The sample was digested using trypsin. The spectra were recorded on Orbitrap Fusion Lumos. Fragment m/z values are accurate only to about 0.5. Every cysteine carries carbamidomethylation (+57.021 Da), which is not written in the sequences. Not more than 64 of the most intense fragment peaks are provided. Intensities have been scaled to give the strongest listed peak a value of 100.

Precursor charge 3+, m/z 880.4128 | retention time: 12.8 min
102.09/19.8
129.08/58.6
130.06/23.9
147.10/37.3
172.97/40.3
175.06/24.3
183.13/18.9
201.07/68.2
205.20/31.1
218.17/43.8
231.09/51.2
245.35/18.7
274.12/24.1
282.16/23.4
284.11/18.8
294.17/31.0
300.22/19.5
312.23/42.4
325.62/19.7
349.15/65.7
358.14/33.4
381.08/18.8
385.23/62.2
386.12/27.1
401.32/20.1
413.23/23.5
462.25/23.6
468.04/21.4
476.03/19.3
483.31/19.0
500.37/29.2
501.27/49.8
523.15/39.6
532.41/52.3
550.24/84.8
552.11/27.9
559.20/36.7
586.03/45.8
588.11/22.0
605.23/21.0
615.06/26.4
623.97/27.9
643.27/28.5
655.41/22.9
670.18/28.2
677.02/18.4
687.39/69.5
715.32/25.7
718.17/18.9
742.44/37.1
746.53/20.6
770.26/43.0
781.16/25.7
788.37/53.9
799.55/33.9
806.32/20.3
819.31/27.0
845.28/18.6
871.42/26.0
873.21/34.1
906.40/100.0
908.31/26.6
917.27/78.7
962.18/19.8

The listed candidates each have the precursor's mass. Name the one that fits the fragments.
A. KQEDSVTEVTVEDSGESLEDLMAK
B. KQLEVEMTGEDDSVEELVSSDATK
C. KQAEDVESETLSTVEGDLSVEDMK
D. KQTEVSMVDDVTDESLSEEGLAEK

The answer is A. Matched b and y ions: 16 for A, 3 for B, 3 for C and 5 for D.

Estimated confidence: 99%
What each peak is: y1-18 or b2^2 129.08 | y1 147.10 | y3^2 175.06 | y2 218.17 | y3 349.15 | a3 358.14 | y4 462.25 | b4-18 483.31 | b4 501.27 | b5 588.11 | b6 687.39 | b7 788.37 | y7 819.31 | y8 906.40